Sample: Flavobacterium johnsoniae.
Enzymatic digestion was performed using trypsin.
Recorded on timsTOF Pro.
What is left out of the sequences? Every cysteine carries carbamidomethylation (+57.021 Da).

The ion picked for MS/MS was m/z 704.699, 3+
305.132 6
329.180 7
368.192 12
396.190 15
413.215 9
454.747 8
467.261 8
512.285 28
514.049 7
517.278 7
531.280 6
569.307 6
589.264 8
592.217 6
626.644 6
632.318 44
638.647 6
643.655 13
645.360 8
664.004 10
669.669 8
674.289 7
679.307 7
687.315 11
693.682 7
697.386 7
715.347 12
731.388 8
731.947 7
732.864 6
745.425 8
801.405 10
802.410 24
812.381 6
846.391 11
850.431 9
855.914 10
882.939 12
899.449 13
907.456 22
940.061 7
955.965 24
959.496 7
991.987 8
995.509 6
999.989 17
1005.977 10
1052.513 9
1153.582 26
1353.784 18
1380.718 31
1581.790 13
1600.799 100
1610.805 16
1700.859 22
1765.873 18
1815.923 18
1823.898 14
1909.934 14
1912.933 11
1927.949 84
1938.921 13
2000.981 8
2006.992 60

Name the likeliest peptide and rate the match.
1. LANNVGYNLTGSYLNEKNK, 0.99

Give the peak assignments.
y14 at 1600.799, y17 at 1927.949, y12 at 1380.718, b5 at 512.285, y10 at 1153.582, y17-NH3²⁺ at 955.965, y16²⁺ at 907.456, y18²⁺ at 999.989, b4-NH3 at 396.190, y17-H2O at 1909.934, b7-NH3 at 715.347, y15²⁺ at 850.431, b4 at 413.215, y7²⁺ at 454.747, y6 at 745.425, internal NLT at 329.180, b9 at 959.496, y8 at 995.509, b6 at 569.307